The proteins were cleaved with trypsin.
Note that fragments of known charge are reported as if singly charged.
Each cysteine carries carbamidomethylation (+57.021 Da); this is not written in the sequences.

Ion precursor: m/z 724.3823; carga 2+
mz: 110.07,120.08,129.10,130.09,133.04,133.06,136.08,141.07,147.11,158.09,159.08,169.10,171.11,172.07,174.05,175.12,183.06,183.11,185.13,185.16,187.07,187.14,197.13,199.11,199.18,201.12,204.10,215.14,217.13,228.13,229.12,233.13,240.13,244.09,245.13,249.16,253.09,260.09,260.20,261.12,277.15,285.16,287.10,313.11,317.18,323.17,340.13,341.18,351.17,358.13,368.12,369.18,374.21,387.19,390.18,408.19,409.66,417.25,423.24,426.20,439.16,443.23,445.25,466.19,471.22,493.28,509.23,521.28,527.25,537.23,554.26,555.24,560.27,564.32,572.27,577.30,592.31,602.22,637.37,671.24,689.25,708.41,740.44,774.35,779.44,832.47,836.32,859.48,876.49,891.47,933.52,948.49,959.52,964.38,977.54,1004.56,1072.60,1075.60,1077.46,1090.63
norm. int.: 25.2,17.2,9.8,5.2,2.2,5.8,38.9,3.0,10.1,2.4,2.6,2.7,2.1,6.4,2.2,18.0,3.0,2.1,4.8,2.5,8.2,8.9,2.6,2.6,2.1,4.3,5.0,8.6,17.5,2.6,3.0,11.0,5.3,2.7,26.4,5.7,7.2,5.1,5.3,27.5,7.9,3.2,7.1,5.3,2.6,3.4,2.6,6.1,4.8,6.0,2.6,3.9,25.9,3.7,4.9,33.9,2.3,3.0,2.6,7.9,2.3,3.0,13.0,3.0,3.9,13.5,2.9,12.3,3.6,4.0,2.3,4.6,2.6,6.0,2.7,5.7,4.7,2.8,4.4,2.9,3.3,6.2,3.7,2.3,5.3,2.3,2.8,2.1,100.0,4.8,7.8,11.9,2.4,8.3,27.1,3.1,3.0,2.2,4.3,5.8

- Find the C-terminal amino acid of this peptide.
  The residue is arginine (R).

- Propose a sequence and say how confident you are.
  ADGNLTPAATIFTR, 99%

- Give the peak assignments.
  y8 at 876.49 | y9 at 977.54 | y1 at 175.12 | F immonium at 120.08 | b2 at 187.07 | internal DGN at 287.10 | y6 at 708.41 | internal TPAA at 341.18 | b4 at 358.13 | y10 at 1090.63 | y7 at 779.44 | internal PAA at 240.13 | b6-NH3 at 555.24 | y5 at 637.37 | b5 at 471.22 | internal GNL at 285.16 | a5 at 443.23 | b3 at 244.09 | b6 at 572.27 | a2 at 159.08 | y3 at 423.24 | b4-H2O at 340.13 | y9-H2O at 959.52 | y1-NH3 at 158.09 | b6-H2O at 554.26

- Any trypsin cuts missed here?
  None present.